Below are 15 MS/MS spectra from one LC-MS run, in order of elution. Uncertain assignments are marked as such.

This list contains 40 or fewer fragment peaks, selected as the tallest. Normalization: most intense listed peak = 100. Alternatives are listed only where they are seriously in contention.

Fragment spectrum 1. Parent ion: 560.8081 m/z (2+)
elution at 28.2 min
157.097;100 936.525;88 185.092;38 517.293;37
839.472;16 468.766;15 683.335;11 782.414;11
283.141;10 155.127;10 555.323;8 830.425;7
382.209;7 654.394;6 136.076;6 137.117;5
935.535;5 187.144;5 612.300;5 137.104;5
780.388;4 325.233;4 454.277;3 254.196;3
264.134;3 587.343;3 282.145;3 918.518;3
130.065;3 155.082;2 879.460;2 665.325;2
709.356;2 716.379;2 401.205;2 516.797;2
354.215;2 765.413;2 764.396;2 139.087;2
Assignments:
  155.127 y1 +K(+8.01)
  254.196 y2 +V
  325.233 y3 +A
  454.277 y4 +E
  555.323 y5 +T
  654.394 y6 +V
  839.472 y8 +GQ
  936.525 y9 +P
  468.766 y9^2
  517.293 y10^2 +P
  185.092 b2 +SP
  282.145 b3 +P
  137.117 y1-H2O
  918.518 y9-H2O
  264.134 b3-H2O
  157.097 a2
  155.082 internal-PG
  283.141 internal-PGQ
  382.209 internal-PGQV
  401.205 internal-VTEA
  612.300 internal-PGQVTE
Candidate: SPPGQVTEAVK(+8.01) - 99%
Modified residues: a heavy SILAC label on K11
Matched intensity: 82%

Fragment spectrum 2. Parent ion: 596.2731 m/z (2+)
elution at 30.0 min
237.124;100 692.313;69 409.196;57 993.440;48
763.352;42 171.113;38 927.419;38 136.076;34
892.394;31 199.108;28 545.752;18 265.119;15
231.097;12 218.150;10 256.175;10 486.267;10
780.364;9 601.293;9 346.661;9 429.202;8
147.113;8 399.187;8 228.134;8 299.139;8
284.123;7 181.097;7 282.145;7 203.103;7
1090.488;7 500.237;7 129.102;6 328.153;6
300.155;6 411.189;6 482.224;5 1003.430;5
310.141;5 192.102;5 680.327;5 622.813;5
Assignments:
  409.196 y2 +C[+125.0477]R[+6.0201]
  692.313 y5 +PAD
  346.661 y5^2
  763.352 y6 +A
  892.394 y7 +E
  993.440 y8 +T
  1090.488 y9 +P
  545.752 y9^2
  199.108 b2 +TP
  300.155 b3 +T
  429.202 b4 +E
  500.237 b5 +A
  181.097 b2-H2O
  282.145 b3-H2O
  411.189 b4-H2O
  482.224 b5-H2O
  171.113 a2
  203.103 internal-TE-CO
  231.097 internal-TE
  284.123 internal-PAD
  310.141 internal-PTE-H2O
  328.153 internal-PTE
  399.187 internal-PTEA
Candidate: TPTEAPADC[+125.0477]R[+6.0201] - 90%

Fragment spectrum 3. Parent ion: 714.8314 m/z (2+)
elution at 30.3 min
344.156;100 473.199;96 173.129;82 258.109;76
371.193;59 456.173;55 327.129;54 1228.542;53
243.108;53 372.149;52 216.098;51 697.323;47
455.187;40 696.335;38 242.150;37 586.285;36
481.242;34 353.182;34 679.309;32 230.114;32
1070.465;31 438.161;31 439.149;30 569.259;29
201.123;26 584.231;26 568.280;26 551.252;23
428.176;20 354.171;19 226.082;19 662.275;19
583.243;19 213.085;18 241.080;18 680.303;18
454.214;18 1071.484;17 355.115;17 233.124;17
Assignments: none
Candidate: no confident match

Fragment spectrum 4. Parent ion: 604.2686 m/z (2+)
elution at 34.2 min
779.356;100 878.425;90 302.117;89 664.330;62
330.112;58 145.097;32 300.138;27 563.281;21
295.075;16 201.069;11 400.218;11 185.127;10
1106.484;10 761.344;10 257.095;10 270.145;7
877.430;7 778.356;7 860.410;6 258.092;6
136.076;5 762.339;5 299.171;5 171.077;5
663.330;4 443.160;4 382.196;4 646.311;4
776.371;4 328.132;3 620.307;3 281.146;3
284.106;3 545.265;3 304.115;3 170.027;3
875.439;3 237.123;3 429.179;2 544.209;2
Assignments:
  185.127 y1 +R[+10.0083]
  299.171 y2 +N
  400.218 y3 +T
  563.281 y4 +Y
  664.330 y5 +T
  779.356 y6 +D
  878.425 y7 +V
  1106.484 y8 +C[+125.0477]
  330.112 b2 +TC[+125.0477]
  429.179 b3 +V
  544.209 b4 +D
  761.344 y6-H2O
  860.410 y7-H2O
  302.117 a2
  300.138 internal-C[+125.0477]V-CO
  328.132 internal-C[+125.0477]V
  443.160 internal-C[+125.0477]VD
  136.076 Imm-Y
Candidate: TC[+125.0477]VDTYTNR[+10.0083] - 90%

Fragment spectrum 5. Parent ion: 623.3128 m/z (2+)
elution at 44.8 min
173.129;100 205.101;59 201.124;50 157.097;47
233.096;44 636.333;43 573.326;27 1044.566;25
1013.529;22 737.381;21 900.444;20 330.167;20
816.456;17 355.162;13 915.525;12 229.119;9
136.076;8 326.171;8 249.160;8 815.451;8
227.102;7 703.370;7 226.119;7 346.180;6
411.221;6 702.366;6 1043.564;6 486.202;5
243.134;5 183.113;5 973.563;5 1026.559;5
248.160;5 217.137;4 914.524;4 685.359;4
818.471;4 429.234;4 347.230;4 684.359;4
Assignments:
  411.221 y3 +EMK(+4.03)
  636.333 y5 +PQ
  737.381 y6 +T
  900.444 y7 +Y
  1013.529 y8 +L
  233.096 b2 +TM
  346.180 b3 +L
  205.101 a2
  355.162 internal-PQE
  486.202 internal-PQEM
  136.076 Imm-Y
Candidate: TMLYTPQEMK(+4.03) - 99%
Modified residues: a SILAC label on K10
Matched intensity: 37%

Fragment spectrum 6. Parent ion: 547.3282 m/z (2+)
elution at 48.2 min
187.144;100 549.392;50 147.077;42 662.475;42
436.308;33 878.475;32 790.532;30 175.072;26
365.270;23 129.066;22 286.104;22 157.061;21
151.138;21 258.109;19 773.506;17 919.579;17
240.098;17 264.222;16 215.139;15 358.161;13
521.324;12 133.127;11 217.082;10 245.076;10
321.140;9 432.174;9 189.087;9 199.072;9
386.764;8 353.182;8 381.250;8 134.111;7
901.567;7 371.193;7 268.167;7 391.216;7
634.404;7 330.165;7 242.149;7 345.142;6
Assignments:
  151.138 y1 +K(+4.03)
  264.222 y2 +L
  365.270 y3 +T
  436.308 y4 +A
  549.392 y5 +L
  662.475 y6 +I
  790.532 y7 +Q
  919.579 y8 +E
  175.072 b2 +SS
  432.174 b4 +EQ
  133.127 y1-H2O
  134.111 y1-NH3
  773.506 y7-NH3
  386.764 y7-H2O^2
  901.567 y8-H2O
  157.061 b2-H2O
  286.104 b3-H2O
  147.077 a2
  187.144 internal-TL-CO
  189.087 internal-SE-CO
  199.072 internal-SE-H2O
  215.139 internal-TL
  217.082 internal-SE
  240.098 internal-EQ-H2O
  242.149 internal-QI
  258.109 internal-EQ
  345.142 internal-SEQ
  353.182 internal-EQI-H2O
  371.193 internal-EQI
Candidate: SSEQILATLK(+4.03) - 99%
Modified residues: a SILAC label on K10
Matched intensity: 82%

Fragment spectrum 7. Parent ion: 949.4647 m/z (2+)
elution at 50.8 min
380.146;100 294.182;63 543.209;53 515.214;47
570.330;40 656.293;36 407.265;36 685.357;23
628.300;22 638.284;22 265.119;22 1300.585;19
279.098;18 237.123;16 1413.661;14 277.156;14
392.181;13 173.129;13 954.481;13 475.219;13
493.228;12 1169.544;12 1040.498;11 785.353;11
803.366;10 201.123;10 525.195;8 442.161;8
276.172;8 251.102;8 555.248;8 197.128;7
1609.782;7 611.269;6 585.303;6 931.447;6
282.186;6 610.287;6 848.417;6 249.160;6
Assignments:
  954.481 y8
  201.123 b2 +TV
  173.129 a2
Candidate: TVEEEDQIFLDGQENK(+4.03) - 30%

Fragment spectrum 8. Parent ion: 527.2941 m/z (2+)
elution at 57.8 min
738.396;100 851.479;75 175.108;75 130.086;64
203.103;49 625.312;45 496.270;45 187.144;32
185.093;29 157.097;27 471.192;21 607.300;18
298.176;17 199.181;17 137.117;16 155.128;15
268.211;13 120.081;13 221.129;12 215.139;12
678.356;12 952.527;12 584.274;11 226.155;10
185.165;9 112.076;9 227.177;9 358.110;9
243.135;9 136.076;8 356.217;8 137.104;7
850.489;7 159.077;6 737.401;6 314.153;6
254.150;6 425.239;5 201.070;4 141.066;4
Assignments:
  155.128 y1 +K[+8.0142]
  268.211 y2 +L
  496.270 y3 +C[+125.0477]
  625.312 y4 +E
  738.396 y5 +I
  851.479 y6 +I
  952.527 y7 +T
  203.103 b2 +TT
  137.117 y1-H2O
  607.300 y4-H2O
  185.093 b2-H2O
  298.176 b3-H2O
  175.108 a2
  187.144 internal-TI-CO
  199.181 internal-II-CO
  215.139 internal-TI
  227.177 internal-II
  243.135 internal-IE
  356.217 internal-IIE
  358.110 internal-EC[+125.0477]
  471.192 internal-IEC[+125.0477]
  584.274 internal-IIEC[+125.0477]
Candidate: TTIIEC[+125.0477]LK[+8.0142] - 90%

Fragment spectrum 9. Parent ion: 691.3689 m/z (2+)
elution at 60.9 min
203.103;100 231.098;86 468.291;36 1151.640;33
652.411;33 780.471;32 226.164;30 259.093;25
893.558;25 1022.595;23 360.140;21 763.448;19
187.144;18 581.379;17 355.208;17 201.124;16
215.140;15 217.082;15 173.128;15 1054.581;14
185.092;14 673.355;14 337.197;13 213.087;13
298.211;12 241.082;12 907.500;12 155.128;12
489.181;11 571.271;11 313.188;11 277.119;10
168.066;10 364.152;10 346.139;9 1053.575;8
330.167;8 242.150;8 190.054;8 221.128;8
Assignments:
  155.128 y1 +K(+8.01)
  226.164 y2 +A
  355.208 y3 +E
  468.291 y4 +L
  581.379 y5 +I
  652.411 y6 +A
  780.471 y7 +Q
  893.558 y8 +L
  1022.595 y9 +E
  1151.640 y10 +E
  231.098 b2 +TE
  360.140 b3 +E
  489.181 b4 +E
  337.197 y3-H2O
  763.448 y7-NH3
  213.087 b2-H2O
  203.103 a2
  241.082 internal-EE-H2O
  242.150 internal-LQ
  259.093 internal-EE
  298.211 internal-AIL
  313.188 internal-LQA
Candidate: TEEELQAILEAK(+8.01) - 99%
Modified residues: a heavy SILAC label on K12
Matched intensity: 73%

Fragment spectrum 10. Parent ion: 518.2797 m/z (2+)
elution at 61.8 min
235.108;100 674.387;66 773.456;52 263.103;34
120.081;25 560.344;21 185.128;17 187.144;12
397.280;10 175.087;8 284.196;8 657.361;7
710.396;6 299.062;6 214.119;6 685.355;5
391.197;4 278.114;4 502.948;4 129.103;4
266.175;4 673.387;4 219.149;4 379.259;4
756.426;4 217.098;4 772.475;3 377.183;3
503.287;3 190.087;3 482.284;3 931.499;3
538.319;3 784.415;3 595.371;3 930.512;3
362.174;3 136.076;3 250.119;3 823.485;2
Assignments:
  185.128 y1 +R(+10.01)
  284.196 y2 +V
  397.280 y3 +L
  560.344 y4 +Y
  674.387 y5 +N
  773.456 y6 +V
  263.103 b2 +DF
  362.174 b3 +V
  657.361 y5-NH3
  756.426 y6-NH3
  235.108 a2
  214.119 internal-VN
  250.119 internal-NY-CO
  278.114 internal-NY
  377.183 internal-VNY
  391.197 internal-NYL
  120.081 Imm-F
  136.076 Imm-Y
Candidate: DFVNYLVR(+10.01) - 99%
Modified residues: a heavy SILAC label on R8
Matched intensity: 80%

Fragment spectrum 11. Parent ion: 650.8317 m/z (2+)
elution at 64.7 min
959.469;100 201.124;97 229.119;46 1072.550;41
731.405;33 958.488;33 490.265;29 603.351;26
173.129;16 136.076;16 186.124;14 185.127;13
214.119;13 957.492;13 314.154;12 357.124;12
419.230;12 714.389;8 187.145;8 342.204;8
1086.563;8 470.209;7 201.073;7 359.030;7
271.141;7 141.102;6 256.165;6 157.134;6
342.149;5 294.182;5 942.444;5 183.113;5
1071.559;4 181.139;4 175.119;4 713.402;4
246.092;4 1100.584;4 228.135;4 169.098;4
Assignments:
  185.127 y1 +R[+10.0083]
  256.165 y2 +A
  419.230 y3 +Y
  490.265 y4 +A
  603.351 y5 +I
  731.405 y6 +Q
  959.469 y7 +C[+125.0477]
  1072.550 y8 +I
  229.119 b2 +DI
  342.204 b3 +I
  714.389 y6-NH3
  942.444 y7-NH3
  201.124 a2
  314.154 internal-IC[+125.0477]-CO
  342.149 internal-IC[+125.0477]
  357.124 internal-C[+125.0477]Q
  470.209 internal-IC[+125.0477]Q
  136.076 Imm-Y
Candidate: DIIC[+125.0477]QIAYAR[+10.0083] - 90%

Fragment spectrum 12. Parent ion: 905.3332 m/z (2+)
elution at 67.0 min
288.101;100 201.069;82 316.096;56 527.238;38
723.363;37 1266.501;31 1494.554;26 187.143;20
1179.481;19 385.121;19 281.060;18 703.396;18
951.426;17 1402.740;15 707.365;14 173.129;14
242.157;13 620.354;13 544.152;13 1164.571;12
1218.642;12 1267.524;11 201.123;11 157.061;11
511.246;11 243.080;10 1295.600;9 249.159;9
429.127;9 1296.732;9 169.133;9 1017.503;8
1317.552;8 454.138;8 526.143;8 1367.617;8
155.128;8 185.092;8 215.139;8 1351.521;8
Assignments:
  155.128 y1 +K[+8.0142]
  242.157 y2 +S
  527.238 y4 +GC[+125.0477]
  723.363 y6 +PV
  951.426 y7 +C[+125.0477]
  1179.481 y8 +C[+125.0477]
  1266.501 y9 +S
  1494.554 y10 +C[+125.0477]
  316.096 b2 +SC[+125.0477]
  544.152 b3 +C[+125.0477]
  526.143 b3-H2O
  288.101 a2
Candidate: SC[+125.0477]C[+125.0477]SC[+125.0477]C[+125.0477]PVGC[+125.0477]SK[+8.0142] - 90%

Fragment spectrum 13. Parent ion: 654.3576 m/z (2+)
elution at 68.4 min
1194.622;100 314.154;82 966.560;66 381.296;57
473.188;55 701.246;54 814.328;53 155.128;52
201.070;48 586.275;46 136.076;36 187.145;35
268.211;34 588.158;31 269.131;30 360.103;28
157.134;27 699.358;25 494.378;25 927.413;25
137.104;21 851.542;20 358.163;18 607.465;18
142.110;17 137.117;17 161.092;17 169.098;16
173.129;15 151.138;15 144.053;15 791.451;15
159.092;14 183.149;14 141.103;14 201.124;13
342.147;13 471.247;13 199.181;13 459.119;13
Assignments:
  155.128 y1 +K[+8.0142]
  268.211 y2 +I
  381.296 y3 +L
  494.378 y4 +I
  607.465 y5 +L
  851.542 y7 +DE
  966.560 y8 +D
  1194.622 y9 +C[+125.0477]
  342.147 b2 +IC[+125.0477]
  701.246 b5 +DDE
  814.328 b6 +L
  927.413 b7 +I
  137.117 y1-H2O
  314.154 a2
  358.163 internal-DEL
  360.103 internal-DDE
  459.119 internal-C[+125.0477]DD
  471.247 internal-DELI
  473.188 internal-DDEL
  588.158 internal-C[+125.0477]DDE
Candidate: IC[+125.0477]DDELILIK[+8.0142] - 90%

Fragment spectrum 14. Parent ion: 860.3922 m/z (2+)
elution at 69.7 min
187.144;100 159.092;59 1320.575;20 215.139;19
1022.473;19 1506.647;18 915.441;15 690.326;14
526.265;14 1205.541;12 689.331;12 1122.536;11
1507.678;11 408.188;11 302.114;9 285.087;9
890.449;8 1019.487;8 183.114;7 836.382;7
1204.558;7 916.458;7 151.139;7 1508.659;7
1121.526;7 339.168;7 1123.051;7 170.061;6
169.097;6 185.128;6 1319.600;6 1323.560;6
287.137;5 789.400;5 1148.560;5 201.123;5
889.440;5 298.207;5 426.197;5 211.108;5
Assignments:
  151.139 y1 +K[+4.0251]
  298.207 y2 +F
  526.265 y3 +C[+125.0477]
  689.331 y4 +Y
  889.440 y6 +TV
  1204.558 y9 +GEE
  1319.600 y10 +D
  215.139 b2 +TI
  187.144 a2
  183.114 internal-TV-H2O
  201.123 internal-TV
  302.114 internal-WD
  159.092 Imm-W
Candidate: TIWDGEETVYC[+125.0477]FK[+4.0251] - 85%

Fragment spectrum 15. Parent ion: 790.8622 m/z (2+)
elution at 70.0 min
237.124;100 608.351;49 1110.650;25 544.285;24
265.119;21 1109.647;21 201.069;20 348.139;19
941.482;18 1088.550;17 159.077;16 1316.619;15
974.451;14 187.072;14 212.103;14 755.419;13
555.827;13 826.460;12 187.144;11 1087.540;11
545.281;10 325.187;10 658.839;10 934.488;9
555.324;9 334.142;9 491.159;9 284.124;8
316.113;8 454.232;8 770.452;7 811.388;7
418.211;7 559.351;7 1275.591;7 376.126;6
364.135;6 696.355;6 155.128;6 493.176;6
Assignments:
  155.128 y1 +K[+8.0142]
  608.351 y5
  755.419 y6 +F
  826.460 y7 +A
  941.482 y8 +D
  1088.550 y9 +F
  1316.619 y10 +C[+125.0477]
  265.119 b2 +TY
  493.176 b3 +C[+125.0477]
  237.124 a2
  159.077 internal-DA-CO
  187.072 internal-DA
  212.103 internal-PN
  325.187 internal-PNI
  334.142 internal-FDA
  454.232 internal-PNIE
  491.159 internal-C[+125.0477]FD
Candidate: TYC[+125.0477]FDAFPNIEK[+8.0142] - 90%

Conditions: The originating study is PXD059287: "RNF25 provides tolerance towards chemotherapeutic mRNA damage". Species sampled: Homo sapiens. The study asks how cells tolerate RNA damage caused by the chemotherapeutic nucleoside analogue azacytidine, and identifies RNF25 as a resistance factor and GCN1/GCN2 as mediators of the integrated stress response. Triple-SILAC-labelled HAP1 cells of different genotypes (control AAVS, RNF25, GCN1 or GCN2 knockout) were treated with cytidine or azacytidine for 4 hours. Labels were pooled, and ubiquitylome (diGly) and phosphoproteome enrichments were analysed. The sample: strain: HAP1; material: cells; dose: 5 µM; time: 4 hours; extract: diGly (ubiquitin remnant) peptide enrichment. The peptides result from digestion with trypsin. Fragment spectra were generated by HCD and measured on Q Exactive Plus.